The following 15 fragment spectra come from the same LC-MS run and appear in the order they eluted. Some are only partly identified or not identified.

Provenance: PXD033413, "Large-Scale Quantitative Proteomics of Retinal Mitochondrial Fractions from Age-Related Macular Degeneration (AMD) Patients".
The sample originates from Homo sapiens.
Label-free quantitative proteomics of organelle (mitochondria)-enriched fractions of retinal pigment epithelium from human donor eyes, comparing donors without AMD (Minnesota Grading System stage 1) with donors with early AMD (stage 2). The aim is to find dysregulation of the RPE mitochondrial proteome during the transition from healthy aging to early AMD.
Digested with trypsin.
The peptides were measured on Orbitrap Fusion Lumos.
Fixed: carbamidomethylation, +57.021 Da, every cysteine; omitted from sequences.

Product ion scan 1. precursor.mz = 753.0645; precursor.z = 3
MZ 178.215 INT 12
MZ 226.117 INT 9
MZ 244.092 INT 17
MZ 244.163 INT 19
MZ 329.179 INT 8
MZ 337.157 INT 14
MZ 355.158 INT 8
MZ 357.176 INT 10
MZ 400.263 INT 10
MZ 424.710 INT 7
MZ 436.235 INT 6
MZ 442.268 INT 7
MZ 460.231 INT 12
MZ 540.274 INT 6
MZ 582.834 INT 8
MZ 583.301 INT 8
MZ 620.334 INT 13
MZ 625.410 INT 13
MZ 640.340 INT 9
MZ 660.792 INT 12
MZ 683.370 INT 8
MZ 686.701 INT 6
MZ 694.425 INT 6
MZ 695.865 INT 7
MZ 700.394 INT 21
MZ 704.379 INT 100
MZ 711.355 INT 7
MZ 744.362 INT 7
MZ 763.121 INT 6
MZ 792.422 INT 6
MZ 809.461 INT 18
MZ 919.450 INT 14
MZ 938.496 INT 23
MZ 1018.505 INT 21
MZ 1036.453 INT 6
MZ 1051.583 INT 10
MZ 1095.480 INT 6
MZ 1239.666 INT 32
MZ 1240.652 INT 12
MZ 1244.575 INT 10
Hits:
* AQHVFQHAVPQEGKPITNQK [probable, 90%]
Peak assignments:
m/z 700.394: y6
m/z 1239.666: y11
m/z 620.334: y11^2+
m/z 686.701: y18^3+
m/z 337.157: b3
m/z 436.235: b4
m/z 583.301: b5
m/z 711.355: b6
m/z 424.710: b7^2+
m/z 919.450: b8
m/z 460.231: b8^2+
m/z 1018.505: b9
m/z 683.370: y6-NH3
m/z 329.179: internal ITN
m/z 355.158: internal PQE
m/z 540.274: internal PQEGK

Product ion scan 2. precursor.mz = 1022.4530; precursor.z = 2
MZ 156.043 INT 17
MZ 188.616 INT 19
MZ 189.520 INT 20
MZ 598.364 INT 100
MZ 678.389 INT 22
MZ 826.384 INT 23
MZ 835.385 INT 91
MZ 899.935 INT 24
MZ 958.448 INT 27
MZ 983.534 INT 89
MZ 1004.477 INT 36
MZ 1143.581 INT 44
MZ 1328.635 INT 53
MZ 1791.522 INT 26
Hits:
* VCDPEDGQCPCKPGVIGR [probable, 90%]
Peak assignments:
m/z 598.364: y6
m/z 983.534: y9
m/z 1143.581: y10
m/z 1328.635: y12
m/z 835.385: y15^2+
m/z 826.384: y15-H2O^2+

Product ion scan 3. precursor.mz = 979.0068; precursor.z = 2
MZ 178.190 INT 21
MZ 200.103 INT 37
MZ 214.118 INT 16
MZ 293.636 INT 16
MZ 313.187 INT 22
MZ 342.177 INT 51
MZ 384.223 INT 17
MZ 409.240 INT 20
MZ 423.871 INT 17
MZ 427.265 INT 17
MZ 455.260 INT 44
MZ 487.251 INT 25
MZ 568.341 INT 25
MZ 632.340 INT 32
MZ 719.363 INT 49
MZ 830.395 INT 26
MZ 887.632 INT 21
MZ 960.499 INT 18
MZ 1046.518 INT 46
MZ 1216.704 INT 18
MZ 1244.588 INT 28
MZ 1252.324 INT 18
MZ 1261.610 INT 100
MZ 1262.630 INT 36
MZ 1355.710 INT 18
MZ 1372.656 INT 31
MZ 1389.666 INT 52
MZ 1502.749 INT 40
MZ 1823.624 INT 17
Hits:
* AAAQLLQSQAQQSGAQQTK [probable, 90%]
Peak assignments:
m/z 632.340: y6
m/z 719.363: y7
m/z 1046.518: y10
m/z 1261.610: y12
m/z 1389.666: y13
m/z 1502.749: y14
m/z 214.118: b3
m/z 342.177: b4
m/z 455.260: b5
m/z 568.341: b6
m/z 487.251: y4-NH3
m/z 830.395: y8-NH3
m/z 1244.588: y12-NH3
m/z 1372.656: y13-NH3
m/z 427.265: a5
m/z 200.103: internal AQ
m/z 313.187: internal AQL
m/z 384.223: internal AAQL

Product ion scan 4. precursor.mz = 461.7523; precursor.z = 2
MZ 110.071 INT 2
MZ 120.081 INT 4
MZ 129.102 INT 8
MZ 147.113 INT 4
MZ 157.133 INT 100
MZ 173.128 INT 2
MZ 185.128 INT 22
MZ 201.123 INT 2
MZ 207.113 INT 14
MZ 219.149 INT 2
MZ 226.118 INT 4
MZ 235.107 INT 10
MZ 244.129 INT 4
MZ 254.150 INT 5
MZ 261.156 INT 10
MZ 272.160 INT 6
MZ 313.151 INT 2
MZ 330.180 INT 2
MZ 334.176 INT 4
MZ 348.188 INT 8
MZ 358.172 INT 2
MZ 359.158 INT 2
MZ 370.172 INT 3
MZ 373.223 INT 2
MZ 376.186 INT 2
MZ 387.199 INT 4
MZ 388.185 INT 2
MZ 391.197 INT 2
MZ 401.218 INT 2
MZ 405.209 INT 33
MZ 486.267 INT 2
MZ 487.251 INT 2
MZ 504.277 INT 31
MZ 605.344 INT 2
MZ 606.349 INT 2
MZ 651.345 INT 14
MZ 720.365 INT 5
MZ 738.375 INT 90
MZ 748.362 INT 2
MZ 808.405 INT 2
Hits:
* AISFVGSNK [confident, 99%]
Peak assignments:
m/z 147.113: y1
m/z 261.156: y2
m/z 348.188: y3
m/z 405.209: y4
m/z 504.277: y5
m/z 651.345: y6
m/z 738.375: y7
m/z 185.128: b2
m/z 272.160: b3
m/z 129.102: y1-H2O
m/z 244.129: y2-NH3
m/z 330.180: y3-H2O
m/z 387.199: y4-H2O
m/z 388.185: y4-NH3
m/z 486.267: y5-H2O
m/z 487.251: y5-NH3
m/z 720.365: y7-H2O
m/z 254.150: b3-H2O
m/z 401.218: b4-H2O
m/z 157.133: a2
m/z 173.128: internal IS-CO
m/z 201.123: internal IS
m/z 207.113: internal SF-CO
m/z 235.107: internal SF
m/z 334.176: internal SFV
m/z 358.172: internal VGSN
m/z 391.197: internal SFVG
m/z 120.081: immonium F

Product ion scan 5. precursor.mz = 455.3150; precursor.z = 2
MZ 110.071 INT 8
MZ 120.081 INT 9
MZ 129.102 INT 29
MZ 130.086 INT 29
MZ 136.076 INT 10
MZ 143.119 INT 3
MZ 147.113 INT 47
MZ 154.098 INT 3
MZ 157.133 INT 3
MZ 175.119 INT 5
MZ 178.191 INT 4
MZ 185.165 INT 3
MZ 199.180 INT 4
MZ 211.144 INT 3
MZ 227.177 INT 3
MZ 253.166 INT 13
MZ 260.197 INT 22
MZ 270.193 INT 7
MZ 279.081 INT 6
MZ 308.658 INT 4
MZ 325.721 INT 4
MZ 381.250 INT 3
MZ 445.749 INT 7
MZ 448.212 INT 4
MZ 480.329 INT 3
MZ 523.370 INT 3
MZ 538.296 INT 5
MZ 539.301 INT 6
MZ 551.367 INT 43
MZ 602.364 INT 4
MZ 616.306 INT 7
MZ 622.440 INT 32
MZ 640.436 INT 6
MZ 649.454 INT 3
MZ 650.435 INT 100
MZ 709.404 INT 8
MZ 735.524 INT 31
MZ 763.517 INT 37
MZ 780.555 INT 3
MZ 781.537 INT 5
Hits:
* LRPIAVIK [confident, 99%]
Peak assignments:
m/z 147.113: y1
m/z 260.197: y2
m/z 640.436: y6
m/z 270.193: b2
m/z 480.329: b4
m/z 551.367: b5
m/z 650.435: b6
m/z 325.721: b6^2+
m/z 763.517: b7
m/z 129.102: y1-H2O
m/z 130.086: y1-NH3
m/z 253.166: b2-NH3
m/z 523.370: a5
m/z 622.440: a6
m/z 735.524: a7
m/z 211.144: internal PI
m/z 381.250: internal PIAV

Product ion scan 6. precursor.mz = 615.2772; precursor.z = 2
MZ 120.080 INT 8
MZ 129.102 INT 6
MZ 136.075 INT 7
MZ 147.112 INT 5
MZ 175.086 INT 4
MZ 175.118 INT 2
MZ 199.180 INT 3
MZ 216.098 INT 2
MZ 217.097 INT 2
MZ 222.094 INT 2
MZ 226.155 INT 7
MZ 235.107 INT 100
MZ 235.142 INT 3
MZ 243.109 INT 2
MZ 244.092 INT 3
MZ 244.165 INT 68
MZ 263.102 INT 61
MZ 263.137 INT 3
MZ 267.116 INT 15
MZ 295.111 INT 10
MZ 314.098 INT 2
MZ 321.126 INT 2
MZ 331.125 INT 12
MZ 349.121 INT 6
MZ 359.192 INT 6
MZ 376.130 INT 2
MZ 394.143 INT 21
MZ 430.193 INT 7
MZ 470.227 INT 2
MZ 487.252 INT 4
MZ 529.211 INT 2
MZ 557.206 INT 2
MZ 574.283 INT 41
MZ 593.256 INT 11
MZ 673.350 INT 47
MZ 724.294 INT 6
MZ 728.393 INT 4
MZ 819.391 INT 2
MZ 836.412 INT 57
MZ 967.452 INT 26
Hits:
* DFMYVSQDPK [confident, 99%]
Peak assignments:
m/z 147.112: y1
m/z 244.165: y2
m/z 359.192: y3
m/z 487.252: y4
m/z 574.283: y5
m/z 673.350: y6
m/z 836.412: y7
m/z 967.452: y8
m/z 263.102: b2
m/z 394.143: b3
m/z 557.206: b4
m/z 129.102: y1-H2O
m/z 226.155: y2-H2O
m/z 470.227: y4-NH3
m/z 819.391: y7-NH3
m/z 376.130: b3-H2O
m/z 235.107: a2
m/z 529.211: a4
m/z 216.098: internal SQ
m/z 235.142: internal YV-CO
m/z 244.092: internal QD
m/z 263.137: internal YV
m/z 267.116: internal MY-CO
m/z 295.111: internal MY
m/z 331.125: internal SQD
m/z 430.193: internal VSQD
m/z 120.080: immonium F
m/z 136.075: immonium Y

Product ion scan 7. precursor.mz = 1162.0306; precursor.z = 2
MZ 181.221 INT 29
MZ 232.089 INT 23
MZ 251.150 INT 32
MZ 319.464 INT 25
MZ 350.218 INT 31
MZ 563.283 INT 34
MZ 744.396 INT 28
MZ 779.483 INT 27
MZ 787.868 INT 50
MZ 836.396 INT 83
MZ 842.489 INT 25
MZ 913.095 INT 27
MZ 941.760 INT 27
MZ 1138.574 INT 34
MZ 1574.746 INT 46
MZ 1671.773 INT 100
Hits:
* SLFCGSPPPEAASEKLESCEK [possible, 60%]
* something unlisted [possible, 40%]
Peak assignments:
m/z 1574.746: y14
m/z 787.868: y14^2+
m/z 1671.773: b16
m/z 836.396: b16^2+
m/z 563.283: internal PPPEAA

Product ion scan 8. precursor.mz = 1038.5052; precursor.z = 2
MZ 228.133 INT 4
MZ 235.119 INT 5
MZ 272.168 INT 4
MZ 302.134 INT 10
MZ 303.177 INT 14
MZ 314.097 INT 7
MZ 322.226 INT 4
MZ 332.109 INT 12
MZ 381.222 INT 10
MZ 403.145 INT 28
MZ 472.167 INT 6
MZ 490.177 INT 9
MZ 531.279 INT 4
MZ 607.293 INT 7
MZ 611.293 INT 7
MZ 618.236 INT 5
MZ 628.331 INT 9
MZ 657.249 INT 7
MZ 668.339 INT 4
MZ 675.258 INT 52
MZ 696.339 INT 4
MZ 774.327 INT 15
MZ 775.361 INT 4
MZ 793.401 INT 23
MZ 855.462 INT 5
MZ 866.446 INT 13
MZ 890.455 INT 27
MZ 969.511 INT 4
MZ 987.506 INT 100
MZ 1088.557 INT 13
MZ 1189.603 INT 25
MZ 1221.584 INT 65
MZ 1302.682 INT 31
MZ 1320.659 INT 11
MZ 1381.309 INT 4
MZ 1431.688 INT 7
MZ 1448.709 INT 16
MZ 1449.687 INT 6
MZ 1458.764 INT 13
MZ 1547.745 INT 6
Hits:
* (ac)-SSDASQGVITTPPPPSMPHK [confident, 99%]
Peak assignments:
m/z 381.222: y3
m/z 793.401: y7
m/z 890.455: y8
m/z 987.506: y9
m/z 1088.557: y10
m/z 1189.603: y11
m/z 1302.682: y12
m/z 1458.764: y14
m/z 332.109: b3
m/z 403.145: b4
m/z 490.177: b5
m/z 618.236: b6
m/z 675.258: b7
m/z 774.327: b8
m/z 314.097: b3-H2O
m/z 472.167: b5-H2O
m/z 657.249: b7-H2O
m/z 235.119: internal PH
m/z 607.293: internal PPPPSM
Probable co-eluting peptide: TAELNVQVPEEPTHLDQR, charge 2, m/z 1038.52; its peaks: b3 302.134, y2 303.177, b6 628.331, y7 866.446, y10 1221.584, y11 1320.659, y12 1448.709

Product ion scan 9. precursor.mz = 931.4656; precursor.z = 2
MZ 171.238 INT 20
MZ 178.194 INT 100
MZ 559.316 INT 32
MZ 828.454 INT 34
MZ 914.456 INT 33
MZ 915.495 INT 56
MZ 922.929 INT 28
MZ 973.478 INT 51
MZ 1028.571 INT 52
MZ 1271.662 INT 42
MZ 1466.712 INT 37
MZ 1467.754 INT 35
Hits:
* IYDAQNELSAATHLTSK [probable, 90%]
Peak assignments:
m/z 828.454: y8
m/z 915.495: y9
m/z 1028.571: y10
m/z 1271.662: y12

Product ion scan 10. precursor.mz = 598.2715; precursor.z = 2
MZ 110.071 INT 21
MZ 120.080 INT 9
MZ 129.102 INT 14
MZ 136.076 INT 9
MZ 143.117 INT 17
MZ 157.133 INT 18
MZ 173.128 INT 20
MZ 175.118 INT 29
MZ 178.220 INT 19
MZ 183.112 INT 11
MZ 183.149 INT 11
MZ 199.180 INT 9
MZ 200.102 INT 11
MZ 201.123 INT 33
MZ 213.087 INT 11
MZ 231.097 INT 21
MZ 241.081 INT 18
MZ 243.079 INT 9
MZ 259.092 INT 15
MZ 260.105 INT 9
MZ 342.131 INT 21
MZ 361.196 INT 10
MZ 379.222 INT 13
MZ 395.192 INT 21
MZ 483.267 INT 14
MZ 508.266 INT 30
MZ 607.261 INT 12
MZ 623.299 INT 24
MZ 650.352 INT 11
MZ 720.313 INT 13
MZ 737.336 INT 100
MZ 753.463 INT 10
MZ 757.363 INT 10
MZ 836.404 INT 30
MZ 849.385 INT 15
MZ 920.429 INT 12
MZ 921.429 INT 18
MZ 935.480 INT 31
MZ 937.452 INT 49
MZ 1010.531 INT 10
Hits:
* EETVNDFWR [confident, 99%]
Peak assignments:
m/z 175.118: y1
m/z 361.196: y2
m/z 508.266: y3
m/z 623.299: y4
m/z 737.336: y5
m/z 836.404: y6
m/z 937.452: y7
m/z 259.092: b2
m/z 720.313: y5-NH3
m/z 920.429: y7-NH3
m/z 241.081: b2-H2O
m/z 342.131: b3-H2O
m/z 231.097: a2
m/z 173.128: internal TV-CO
m/z 183.112: internal TV-H2O
m/z 201.123: internal TV
m/z 120.080: immonium F

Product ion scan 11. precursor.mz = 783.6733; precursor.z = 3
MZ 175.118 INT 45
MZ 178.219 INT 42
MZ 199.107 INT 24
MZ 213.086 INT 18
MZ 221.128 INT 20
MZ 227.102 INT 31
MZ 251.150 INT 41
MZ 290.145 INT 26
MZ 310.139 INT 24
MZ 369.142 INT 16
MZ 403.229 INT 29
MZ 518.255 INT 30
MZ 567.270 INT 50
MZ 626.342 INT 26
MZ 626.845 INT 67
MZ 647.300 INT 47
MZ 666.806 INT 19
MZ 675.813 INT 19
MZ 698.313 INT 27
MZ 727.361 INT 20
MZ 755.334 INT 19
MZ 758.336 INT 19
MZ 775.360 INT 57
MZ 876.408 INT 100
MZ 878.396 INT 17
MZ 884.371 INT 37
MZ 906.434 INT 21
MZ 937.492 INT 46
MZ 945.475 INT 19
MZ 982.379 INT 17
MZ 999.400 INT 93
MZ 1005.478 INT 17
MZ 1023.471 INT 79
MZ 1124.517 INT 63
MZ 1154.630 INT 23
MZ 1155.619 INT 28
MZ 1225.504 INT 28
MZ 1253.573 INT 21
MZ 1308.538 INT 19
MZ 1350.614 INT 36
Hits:
* HLANMMGEDPETFTQEDIDR [confident, 99%]
Peak assignments:
m/z 175.118: y1
m/z 290.145: y2
m/z 403.229: y3
m/z 518.255: y4
m/z 647.300: y5
m/z 775.360: y6
m/z 876.408: y7
m/z 1023.471: y8
m/z 1124.517: y9
m/z 1253.573: y10
m/z 1350.614: y11
m/z 675.813: y11^2+
m/z 251.150: b2
m/z 567.270: b5
m/z 698.313: b6
m/z 755.334: b7
m/z 884.371: b8
m/z 999.400: b9
m/z 1225.504: b11
m/z 758.336: y6-NH3
m/z 666.806: y11-H2O^2+
m/z 982.379: b9-NH3
m/z 1308.538: b12-H2O
m/z 199.107: internal PE-CO
m/z 213.086: internal DP
m/z 227.102: internal PE

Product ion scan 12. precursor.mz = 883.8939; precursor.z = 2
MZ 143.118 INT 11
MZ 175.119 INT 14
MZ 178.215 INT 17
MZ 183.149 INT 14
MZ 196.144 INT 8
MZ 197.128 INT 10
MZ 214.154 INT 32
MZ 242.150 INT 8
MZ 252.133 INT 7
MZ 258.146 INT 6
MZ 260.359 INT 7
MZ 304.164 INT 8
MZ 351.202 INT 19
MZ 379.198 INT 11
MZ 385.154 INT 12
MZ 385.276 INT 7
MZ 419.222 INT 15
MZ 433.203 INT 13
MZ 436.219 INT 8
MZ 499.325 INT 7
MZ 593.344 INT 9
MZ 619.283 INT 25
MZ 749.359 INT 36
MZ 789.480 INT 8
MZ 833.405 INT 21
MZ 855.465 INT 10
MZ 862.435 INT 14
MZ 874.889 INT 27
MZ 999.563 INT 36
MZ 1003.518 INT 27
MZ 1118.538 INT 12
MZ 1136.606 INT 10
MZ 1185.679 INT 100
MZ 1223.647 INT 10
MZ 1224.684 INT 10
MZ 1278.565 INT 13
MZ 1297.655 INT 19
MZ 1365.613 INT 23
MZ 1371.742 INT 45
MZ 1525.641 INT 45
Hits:
* QICSCDGLTIWEER [confident, 99%]
Peak assignments:
m/z 175.119: y1
m/z 304.164: y2
m/z 433.203: y3
m/z 619.283: y4
m/z 833.405: y6
m/z 1003.518: y8
m/z 1118.538: y9
m/z 1278.565: y10
m/z 1365.613: y11
m/z 1525.641: y12
m/z 242.150: b2
m/z 385.154: b3-NH3
m/z 214.154: a2
m/z 874.889: precursor-H2O^2+

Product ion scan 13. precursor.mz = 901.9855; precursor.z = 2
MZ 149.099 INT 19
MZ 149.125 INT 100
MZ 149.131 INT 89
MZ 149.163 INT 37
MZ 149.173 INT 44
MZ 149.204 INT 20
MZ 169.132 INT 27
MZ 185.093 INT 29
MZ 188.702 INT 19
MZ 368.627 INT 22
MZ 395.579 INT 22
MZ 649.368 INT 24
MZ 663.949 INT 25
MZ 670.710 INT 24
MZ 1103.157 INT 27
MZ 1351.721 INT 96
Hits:
* SPAPVPVTYELPTLYR [possible, 60%]
* something unlisted [possible, 40%]
Peak assignments:
m/z 649.368: y5
m/z 1351.721: y11
m/z 185.093: b2

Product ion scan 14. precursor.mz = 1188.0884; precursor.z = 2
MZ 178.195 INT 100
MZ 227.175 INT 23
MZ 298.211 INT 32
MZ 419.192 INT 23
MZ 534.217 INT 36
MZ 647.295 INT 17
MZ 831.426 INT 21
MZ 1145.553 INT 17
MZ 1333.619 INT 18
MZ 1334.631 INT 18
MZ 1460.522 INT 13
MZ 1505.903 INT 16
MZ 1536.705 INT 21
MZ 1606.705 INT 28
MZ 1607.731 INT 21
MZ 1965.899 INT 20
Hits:
* LLAITQEASDTSWQALIDEDR [probable, 90%]
Peak assignments:
m/z 419.192: y3
m/z 534.217: y4
m/z 647.295: y5
m/z 831.426: y7
m/z 1145.553: y9
m/z 1333.619: y11
m/z 1606.705: y14
m/z 227.175: b2
m/z 298.211: b3
m/z 1334.631: y11 isotope

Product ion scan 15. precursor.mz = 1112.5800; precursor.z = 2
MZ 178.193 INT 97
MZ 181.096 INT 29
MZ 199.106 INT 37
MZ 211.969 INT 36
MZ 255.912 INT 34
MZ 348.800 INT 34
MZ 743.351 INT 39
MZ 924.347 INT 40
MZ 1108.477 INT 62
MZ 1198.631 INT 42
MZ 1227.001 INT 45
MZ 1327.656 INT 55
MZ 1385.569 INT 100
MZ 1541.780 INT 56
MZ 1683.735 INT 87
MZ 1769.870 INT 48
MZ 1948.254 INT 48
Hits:
* VGQAVLDTLEGALQASDAAAPAR [possible, 60%]
* something unlisted [possible, 40%]
Peak assignments:
m/z 1198.631: y13
m/z 1327.656: y14
m/z 1541.780: y16
m/z 1769.870: y18